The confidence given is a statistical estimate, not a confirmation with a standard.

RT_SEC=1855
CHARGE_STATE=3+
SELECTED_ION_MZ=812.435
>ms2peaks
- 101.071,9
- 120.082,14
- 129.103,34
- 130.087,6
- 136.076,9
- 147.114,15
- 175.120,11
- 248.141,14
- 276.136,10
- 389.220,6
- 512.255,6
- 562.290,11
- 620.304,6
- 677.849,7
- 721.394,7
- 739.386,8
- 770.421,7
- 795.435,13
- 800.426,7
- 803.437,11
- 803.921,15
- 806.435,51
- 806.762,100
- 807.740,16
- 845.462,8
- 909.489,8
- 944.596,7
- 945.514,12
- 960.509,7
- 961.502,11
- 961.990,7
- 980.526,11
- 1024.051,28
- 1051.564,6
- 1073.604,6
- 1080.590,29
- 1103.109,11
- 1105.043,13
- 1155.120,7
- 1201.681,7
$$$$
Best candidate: QFISAAKTERETIDLAVATAGDK [0.90]
Modified residues: none; Formula: C105H175N29O37; Cleavages seen: 9 of 22; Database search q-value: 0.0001; Precursor neutral mass: 2434.283 Da; Residues the ladder does not order: Q1-F2, K7-T12, L15-V17, A18-D22
Fragment ions:
* 101.071 = a1
* 120.082 = imm. F
* 129.103 = y1-H2O
* 130.087 = y1-NH3
* 147.114 = y1
* 248.141 = a2
* 276.136 = b2
* 389.220 = b3
* 562.290 = y6
* 721.394 = y14-H2O++
* 806.435 = parent-H2O+++
* 806.762 = parent-NH3+++
* 845.462 = y9
* 909.489 = y17++
* 960.509 = y10
* 980.526 = y19++
* 1024.051 = y20++
* 1073.604 = y11
* 1080.590 = y21++

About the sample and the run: The sample was obtained from Desulfofundulus sp. TPOSR. The study asks which enzymes a newly isolated thermophilic sulfate reducer uses to oxidise methanol, since its methyl transferase operon is incomplete. Cells were grown with sulfate and methanol, ethanol or lactate as electron donor, in medium with or without cobalt and vitamin B12, and whole-cell proteomes were compared by label-free quantification. Sample conditions: strain: TPOSR (DSM 110707); genome: GCF_011393055.1; material: cells; treatment: lactate (20 mM) as electron donor; time: mid-exponential phase. Protease: trypsin. Instrument: Orbitrap Exploris 480 (fragmentation by HCD).